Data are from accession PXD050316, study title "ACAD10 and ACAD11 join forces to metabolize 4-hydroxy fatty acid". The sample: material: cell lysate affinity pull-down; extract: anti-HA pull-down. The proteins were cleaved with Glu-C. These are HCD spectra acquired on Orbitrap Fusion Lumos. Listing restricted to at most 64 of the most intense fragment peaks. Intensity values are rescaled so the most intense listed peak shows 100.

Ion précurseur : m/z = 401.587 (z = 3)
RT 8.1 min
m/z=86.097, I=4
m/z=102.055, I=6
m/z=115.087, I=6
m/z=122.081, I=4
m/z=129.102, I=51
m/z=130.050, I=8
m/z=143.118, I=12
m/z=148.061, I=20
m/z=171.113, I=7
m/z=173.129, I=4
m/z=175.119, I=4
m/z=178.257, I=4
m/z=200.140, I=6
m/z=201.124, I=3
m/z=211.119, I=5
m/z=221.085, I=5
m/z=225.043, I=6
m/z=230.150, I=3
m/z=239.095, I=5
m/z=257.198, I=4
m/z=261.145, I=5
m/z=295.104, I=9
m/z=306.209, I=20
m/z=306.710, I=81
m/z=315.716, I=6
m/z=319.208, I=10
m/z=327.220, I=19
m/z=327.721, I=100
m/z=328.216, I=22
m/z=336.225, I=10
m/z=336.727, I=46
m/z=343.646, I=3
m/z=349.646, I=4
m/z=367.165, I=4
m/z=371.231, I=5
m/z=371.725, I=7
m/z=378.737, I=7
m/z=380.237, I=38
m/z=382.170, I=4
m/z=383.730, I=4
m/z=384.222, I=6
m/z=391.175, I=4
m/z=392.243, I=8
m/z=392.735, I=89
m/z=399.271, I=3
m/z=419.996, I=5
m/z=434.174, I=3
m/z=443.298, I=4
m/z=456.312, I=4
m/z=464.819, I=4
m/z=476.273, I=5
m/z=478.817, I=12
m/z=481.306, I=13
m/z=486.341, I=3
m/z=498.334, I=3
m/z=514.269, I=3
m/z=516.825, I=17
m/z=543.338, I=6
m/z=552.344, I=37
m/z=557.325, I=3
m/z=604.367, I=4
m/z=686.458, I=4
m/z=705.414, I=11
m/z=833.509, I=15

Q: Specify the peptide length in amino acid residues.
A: Its length is 11 residues.

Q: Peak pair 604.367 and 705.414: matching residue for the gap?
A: The peaks are 101.047 apart, matching threonine (T) with residue mass 101.048.

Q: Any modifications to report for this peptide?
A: The answer is no.

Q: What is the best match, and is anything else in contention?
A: VAAKKTKKSLE
Assignment confidence: 99%

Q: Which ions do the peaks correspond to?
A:
86.097	L/I immonium
102.055	E immonium
130.050	y1-H2O
143.118	a2
148.061	y1
171.113	b2
261.145	y2
476.273	y4
481.306	y8 2+
516.825	y9 2+
543.338	y10-H2O 2+
552.344	y10 2+
604.367	y5
705.414	y6
833.509	y7

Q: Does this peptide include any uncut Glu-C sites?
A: No missed sites.

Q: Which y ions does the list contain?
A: y1, y2, y4, y5, y6, y7, y8, y9 and y10.